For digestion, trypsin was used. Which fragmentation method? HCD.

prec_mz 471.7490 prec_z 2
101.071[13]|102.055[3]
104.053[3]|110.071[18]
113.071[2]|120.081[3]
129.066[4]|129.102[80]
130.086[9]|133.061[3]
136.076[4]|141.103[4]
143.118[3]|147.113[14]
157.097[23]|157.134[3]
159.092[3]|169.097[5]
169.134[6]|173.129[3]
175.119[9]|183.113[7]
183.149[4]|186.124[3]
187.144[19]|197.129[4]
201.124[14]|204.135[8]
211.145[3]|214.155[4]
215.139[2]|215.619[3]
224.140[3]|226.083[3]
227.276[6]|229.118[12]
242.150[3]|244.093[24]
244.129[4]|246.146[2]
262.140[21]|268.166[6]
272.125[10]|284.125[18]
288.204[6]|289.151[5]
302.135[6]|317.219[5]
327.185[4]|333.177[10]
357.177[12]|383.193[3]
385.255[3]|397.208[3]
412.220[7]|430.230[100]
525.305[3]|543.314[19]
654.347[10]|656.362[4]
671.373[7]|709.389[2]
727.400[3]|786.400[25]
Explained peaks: {"147.113": "y1", "262.140": "y2", "333.177": "y3", "430.230": "y4", "215.619": "y4^2+", "543.314": "y5", "671.373": "y6", "786.400": "y7", "157.097": "b1", "272.125": "b2", "130.086": "y1-NH3", "412.220": "y4-H2O", "525.305": "y5-H2O", "654.347": "y6-NH3", "327.185": "y6-H2O^2+", "129.102": "a1", "244.129": "a2", "141.103": "internal PA-CO", "169.097": "internal PA", "183.149": "internal LP-CO", "211.145": "internal LP", "214.155": "internal QL-CO", "242.150": "internal QL", "244.093": "internal DQ", "284.125": "internal PAD", "357.177": "internal DQL", "397.208": "internal LPAD", "101.071": "Q immonium"}
Putative IDs:
* (carb)-LDQLPADK [0.90]
Elemental formula: C40H67N11O15; Explained intensity: 70%; Observed mass: 941.483 Da; Order not fixed by the main ion series: none